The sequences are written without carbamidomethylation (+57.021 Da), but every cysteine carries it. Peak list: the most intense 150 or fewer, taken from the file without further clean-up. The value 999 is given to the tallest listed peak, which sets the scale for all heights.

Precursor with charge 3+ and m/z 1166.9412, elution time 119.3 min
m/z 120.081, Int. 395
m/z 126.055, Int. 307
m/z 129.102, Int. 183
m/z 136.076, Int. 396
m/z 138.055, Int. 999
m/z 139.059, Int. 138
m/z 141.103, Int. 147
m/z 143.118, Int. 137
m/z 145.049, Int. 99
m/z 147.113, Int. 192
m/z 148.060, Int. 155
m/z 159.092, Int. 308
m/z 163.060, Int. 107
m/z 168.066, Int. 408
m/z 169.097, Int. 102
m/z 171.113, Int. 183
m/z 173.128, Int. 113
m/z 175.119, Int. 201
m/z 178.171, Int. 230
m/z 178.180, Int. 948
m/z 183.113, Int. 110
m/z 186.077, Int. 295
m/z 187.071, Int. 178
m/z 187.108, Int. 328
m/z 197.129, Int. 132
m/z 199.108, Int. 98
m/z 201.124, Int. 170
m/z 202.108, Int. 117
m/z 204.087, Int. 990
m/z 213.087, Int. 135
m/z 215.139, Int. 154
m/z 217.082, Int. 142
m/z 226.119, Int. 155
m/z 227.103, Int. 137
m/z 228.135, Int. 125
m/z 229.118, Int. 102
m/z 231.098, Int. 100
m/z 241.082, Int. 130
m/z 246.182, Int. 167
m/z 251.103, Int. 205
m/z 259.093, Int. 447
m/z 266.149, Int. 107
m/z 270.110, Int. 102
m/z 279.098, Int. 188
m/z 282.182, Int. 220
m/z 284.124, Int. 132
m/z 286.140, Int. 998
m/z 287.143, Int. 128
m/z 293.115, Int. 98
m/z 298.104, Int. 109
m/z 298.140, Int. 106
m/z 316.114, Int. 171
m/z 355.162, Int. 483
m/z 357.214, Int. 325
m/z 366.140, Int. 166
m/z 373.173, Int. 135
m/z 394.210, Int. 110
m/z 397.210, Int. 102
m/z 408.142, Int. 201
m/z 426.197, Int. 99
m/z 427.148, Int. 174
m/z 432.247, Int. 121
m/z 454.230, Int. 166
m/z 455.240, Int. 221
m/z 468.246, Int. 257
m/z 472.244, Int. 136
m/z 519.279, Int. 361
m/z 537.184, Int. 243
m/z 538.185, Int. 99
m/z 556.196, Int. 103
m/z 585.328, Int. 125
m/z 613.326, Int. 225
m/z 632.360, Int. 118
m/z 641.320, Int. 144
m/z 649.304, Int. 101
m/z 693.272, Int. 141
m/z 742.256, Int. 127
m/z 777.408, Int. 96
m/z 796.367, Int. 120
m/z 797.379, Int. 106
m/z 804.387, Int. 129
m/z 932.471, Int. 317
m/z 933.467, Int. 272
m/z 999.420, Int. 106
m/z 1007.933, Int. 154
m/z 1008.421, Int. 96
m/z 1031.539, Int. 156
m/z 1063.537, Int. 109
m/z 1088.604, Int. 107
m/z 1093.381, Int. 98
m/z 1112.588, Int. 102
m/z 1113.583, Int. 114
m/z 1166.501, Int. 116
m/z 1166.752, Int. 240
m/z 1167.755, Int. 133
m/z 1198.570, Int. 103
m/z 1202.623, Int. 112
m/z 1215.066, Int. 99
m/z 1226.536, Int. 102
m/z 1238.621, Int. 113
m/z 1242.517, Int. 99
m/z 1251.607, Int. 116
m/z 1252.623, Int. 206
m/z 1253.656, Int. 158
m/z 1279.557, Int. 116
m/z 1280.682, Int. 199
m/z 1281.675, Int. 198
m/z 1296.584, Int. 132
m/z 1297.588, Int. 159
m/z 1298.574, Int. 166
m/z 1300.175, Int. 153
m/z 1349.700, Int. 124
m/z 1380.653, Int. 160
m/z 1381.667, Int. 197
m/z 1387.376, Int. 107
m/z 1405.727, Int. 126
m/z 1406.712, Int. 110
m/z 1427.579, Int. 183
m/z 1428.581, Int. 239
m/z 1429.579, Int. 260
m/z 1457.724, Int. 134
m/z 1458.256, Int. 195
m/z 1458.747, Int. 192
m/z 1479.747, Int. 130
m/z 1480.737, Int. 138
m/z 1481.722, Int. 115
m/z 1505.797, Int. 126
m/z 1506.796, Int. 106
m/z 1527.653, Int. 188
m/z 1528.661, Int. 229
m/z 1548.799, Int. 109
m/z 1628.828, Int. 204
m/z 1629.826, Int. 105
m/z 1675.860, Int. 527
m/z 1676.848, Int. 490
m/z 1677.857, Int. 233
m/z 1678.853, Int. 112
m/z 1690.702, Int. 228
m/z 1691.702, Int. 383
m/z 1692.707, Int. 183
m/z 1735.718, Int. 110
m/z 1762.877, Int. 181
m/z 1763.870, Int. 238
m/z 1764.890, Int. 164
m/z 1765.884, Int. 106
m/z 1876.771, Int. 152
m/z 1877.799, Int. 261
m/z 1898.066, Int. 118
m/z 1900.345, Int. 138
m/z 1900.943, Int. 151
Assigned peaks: 129.10 is y1-18, 136.08 is imm(Y), 143.12 is a2, 147.11 is y1, 171.11 is b2, 246.18 is y2, 286.14 is b3, 287.14 is b3+i, 357.21 is y3-18, 373.17 is internal ADVS, 432.25 is y4, 454.23 is b5-18, 472.24 is b5, 519.28 is y5, 585.33 is b6, 632.36 is y6, 932.47 is y9, 933.47 is y9+i, 1031.54 is y10, 1251.61 is y12, 1300.18 is y25(2+), 1349.70 is y26(2+), 1380.65 is y13, 1381.67 is y13+i, 1405.73 is y27-17(2+), 1457.72 is y28(2+), 1479.75 is y14, 1548.80 is y30-18(2+), 1675.86 is y16, 1762.88 is y17, 1763.87 is y17+i
Shortlist: {"VADVSISEVTTLLGN[Deamidated]VHSPVVEGYVGENISGEVK": 0.65, "something unlisted": 0.35}
Measured neutral mass: 3497.802 Da

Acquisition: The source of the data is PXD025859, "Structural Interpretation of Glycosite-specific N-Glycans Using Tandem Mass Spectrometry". The sample: organism: Mus musculus; material: brain; treatment: sialidase. Proteins were proteolysed with trypsin. Fragmentation by HCD; spectra measured on Orbitrap Fusion Lumos.